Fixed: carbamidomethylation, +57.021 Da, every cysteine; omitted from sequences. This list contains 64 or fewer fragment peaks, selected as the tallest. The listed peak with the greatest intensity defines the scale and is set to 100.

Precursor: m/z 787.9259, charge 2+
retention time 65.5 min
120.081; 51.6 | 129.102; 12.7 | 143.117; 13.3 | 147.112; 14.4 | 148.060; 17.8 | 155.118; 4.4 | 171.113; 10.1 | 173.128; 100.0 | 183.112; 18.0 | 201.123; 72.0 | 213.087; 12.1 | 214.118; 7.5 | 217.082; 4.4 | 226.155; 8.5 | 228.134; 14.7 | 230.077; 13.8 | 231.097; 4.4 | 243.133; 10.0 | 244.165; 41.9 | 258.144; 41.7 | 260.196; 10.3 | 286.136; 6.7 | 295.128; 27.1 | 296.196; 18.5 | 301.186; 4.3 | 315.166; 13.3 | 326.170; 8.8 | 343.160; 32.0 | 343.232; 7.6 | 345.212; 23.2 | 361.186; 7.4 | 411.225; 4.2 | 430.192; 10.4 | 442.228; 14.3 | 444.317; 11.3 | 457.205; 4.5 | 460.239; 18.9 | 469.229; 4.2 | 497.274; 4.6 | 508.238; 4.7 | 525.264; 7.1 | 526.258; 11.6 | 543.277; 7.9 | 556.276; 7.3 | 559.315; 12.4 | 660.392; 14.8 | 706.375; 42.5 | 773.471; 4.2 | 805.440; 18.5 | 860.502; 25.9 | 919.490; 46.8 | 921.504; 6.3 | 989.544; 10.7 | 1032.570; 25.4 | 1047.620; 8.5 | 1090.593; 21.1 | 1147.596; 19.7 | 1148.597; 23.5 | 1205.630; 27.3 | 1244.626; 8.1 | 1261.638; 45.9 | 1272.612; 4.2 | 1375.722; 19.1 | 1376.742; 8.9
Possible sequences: {"LSVNDLNIFVDTPK": 0.99}
PTMs: none
Elemental formula: C71H115N17O23
Monoisotopic mass: 1573.8352 Da
Mass error: +1.3 ppm
Share of listed intensity explained: 40%
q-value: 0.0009
Species: Helicobacter pylori
Precursor neutral mass: 1573.837 Da
Ions assigned: 120.081 [imm. F]; 129.102 [y1-18]; 147.112 [y1]; 173.128 [a2]; 183.112 [b2-18]; 201.123 [b2]; 226.155 [y2-18]; 244.165 [y2]; 343.160 [NDL internal]; 345.212 [y3]; 442.228 [y4-18]; 457.205 [NDLN internal]; 460.239 [y4]; 706.375 [y6]
Likely interfering peptide: SLGLDTESLTDAILK/2 at m/z 788.43, with 258.144 [b3]; 260.196 [y2]; 444.317 [y4]; 660.392 [y6]; 773.471 [y7]; 860.502 [y8]; 989.544 [y9]; 1090.593 [y10]; 1205.630 [y11]; 1375.722 [y13]

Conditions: Experimental condition: organism: Helicobacter pylori. Enzyme used for proteolysis: trypsin.